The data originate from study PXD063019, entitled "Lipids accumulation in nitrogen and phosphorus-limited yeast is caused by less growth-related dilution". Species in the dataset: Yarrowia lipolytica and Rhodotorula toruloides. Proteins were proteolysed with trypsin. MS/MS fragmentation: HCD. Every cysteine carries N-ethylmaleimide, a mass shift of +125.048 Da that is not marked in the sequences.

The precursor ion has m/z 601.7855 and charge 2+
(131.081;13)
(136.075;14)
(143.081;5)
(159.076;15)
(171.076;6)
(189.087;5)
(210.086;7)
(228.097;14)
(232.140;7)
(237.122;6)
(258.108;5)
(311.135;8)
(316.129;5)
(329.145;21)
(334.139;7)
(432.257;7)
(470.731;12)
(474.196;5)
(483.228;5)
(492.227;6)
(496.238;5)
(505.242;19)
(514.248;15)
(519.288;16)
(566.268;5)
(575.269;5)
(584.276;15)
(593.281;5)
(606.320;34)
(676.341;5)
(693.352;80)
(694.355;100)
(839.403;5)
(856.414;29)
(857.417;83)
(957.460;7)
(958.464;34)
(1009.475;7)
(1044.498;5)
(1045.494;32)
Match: ASSTYSSSSLGR, firm
Mods: none | Formula: C48H79N15O21 | Calculated monoisotopic mass: 1201.5575 Da | Mass error: -0.9 ppm | Order taken from the database: S9-L10, G11-R12
Annotation:
- 131.08: a2
- 136.08: immonium Y
- 159.08: b2
- 171.08: int(ST-H2O)
- 189.09: int(ST)
- 228.10: b3-H2O
- 232.14: y2
- 329.15: b4-H2O
- 432.26: y4
- 519.29: y5
- 566.27: y11^2
- 593.28: parent-NH3^2
- 606.32: y6
- 693.35: y7
- 856.41: y8
- 957.46: y9
- 1044.50: y10